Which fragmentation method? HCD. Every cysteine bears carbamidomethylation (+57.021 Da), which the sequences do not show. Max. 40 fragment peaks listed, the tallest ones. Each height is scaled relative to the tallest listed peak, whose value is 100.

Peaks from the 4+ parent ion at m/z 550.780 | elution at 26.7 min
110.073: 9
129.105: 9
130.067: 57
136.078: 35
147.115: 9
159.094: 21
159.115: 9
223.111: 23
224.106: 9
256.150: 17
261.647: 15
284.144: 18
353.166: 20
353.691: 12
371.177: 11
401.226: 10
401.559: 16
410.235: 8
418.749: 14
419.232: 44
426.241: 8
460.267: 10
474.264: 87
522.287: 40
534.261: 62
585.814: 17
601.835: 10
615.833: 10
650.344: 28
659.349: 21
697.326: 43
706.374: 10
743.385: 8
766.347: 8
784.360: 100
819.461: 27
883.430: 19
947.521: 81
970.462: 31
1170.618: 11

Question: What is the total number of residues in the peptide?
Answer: 20 residues in total.

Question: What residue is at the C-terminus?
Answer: It is lysine (K).

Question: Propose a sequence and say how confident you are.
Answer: IRHDPSLQPWSVSYDGGSAK
Assignment confidence: high
Competing matches: none

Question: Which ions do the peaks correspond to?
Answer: 110.073: imm H; 129.105: y1-H2O; 136.078: imm Y; 147.115: y1; 159.094: imm W; 256.150: internal PW-CO; 261.647: b4 2+; 284.144: internal PW; 353.166: internal PWS-H2O; 353.691: b6 2+; 371.177: internal PWS; 401.226: b7-H2O 2+; 410.235: b7 2+; 419.232: y5; 426.241: internal PSLQ; 474.264: b8 2+; 522.287: b4; 534.261: y6; 615.833: b10 2+; 650.344: b11-H2O 2+; 659.349: b11 2+; 697.326: y7; 706.374: b6; 766.347: y8-H2O; 784.360: y8; 819.461: b7; 883.430: y9; 947.521: b8; 970.462: y10

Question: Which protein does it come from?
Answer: Carbonic anhydrase 3 (CA3, P07451), residues 38 to 57.

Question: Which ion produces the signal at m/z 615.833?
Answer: That's b10 2+ at m/z 615.833, in other words the first 10 residues (IRHDPSLQPW), charge 2+.

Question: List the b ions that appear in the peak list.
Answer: b4, b6, b7, b8, b10 and b11.

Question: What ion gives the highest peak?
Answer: m/z 784.360 is due to y8, that is, the last 8 residues (SYDGGSAK), charge 1+.